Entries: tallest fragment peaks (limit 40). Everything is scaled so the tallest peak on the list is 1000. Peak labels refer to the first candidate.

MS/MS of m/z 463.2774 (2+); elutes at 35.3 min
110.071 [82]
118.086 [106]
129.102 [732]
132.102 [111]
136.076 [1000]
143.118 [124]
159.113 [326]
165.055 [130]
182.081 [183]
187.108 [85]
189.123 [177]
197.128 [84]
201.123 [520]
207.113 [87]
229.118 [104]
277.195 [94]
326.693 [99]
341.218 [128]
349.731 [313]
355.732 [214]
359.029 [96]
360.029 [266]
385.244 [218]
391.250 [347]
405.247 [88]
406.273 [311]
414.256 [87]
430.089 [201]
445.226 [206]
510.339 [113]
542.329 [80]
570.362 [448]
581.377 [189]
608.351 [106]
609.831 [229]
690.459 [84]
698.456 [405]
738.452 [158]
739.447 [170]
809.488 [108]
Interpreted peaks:
159.113: a2
739.447: y7
132.102: y1
326.693: b6 2+
187.108: b2
110.071: immonium H
Ranked matches:
  SVKIHSAAL (prob. 90%)
Formula: C41H72N12O12
Cleavages seen: 3 of 8
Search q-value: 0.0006
Protein match: Volume-regulated anion channel subunit LRRC8C (LRRC8C, Q8TDW0)
Precursor neutral mass: 924.540 Da
Residues whose order the peaks leave open: S1-V2, K3-S6

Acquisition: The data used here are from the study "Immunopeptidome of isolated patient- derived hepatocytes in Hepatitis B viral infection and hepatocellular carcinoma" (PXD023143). Derived from Homo sapiens. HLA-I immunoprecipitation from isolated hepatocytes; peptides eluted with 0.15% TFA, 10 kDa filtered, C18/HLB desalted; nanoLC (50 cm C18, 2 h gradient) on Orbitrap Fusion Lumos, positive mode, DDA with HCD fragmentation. Take into account that no protease digestion was applied to these peptides. Mass spectrometer Orbitrap Fusion Lumos, fragmentation HCD.